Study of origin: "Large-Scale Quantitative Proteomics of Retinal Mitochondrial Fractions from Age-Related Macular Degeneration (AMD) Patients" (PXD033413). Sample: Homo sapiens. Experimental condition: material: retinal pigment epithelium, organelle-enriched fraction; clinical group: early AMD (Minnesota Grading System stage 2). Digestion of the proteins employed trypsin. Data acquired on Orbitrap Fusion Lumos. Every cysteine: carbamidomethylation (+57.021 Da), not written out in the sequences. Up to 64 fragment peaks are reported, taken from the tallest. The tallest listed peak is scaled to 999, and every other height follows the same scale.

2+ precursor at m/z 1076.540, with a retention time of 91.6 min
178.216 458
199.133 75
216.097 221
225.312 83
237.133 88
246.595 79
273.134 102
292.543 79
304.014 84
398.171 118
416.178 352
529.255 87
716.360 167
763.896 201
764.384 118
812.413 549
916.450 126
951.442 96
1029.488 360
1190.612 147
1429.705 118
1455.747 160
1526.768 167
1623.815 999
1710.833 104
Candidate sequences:
  NTEALPPPTSLDTVPSRDEL, probability 90%
Modified residues: none | Calculated mass: 2151.0695 Da | Bond coverage: 6 of 19 | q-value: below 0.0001 | Observed mass: 2151.065 Da
Annotation:
178.216 458 ?
199.133 75 ?
216.097 221 b2
225.312 83 ?
237.133 88 ?
246.595 79 ?
273.134 102 ?
292.543 79 ?
304.014 84 ?
398.171 118 b4-H2O
416.178 352 b4
529.255 87 b5
716.360 167 y6
763.896 201 y14++
764.384 118 ?
812.413 549 y15++
916.450 126 ?
951.442 96 ?
1029.488 360 ?
1190.612 147 ?
1429.705 118 y13
1455.747 160 ?
1526.768 167 y14
1623.815 999 y15
1710.833 104 ?